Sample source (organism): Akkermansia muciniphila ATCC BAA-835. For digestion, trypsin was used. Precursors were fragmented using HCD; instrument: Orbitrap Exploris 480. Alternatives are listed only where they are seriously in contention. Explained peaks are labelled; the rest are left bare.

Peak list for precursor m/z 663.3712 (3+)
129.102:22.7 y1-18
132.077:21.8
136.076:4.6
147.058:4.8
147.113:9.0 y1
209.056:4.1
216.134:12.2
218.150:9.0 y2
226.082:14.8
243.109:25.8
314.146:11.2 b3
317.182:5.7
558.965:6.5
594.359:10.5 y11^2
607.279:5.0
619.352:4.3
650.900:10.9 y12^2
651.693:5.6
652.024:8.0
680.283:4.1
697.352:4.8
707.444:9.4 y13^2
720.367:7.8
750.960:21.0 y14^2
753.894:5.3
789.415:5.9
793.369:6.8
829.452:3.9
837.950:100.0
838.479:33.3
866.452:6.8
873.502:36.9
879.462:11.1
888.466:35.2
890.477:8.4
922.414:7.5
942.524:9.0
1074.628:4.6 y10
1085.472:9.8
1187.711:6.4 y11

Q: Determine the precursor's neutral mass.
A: Subtract 1.00728 from the m/z and multiply the result by 3: 1987.092 Da.

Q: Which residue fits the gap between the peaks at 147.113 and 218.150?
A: The two peaks differ by 71.037; this matches alanine (A), residue mass 71.037.

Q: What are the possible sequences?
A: ANQACSLILNGRITTTLAK (99%)

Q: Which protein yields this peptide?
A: Large ribosomal subunit protein bL17 (rplQ, B2UL54), residues 22 to 40.

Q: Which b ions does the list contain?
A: b3.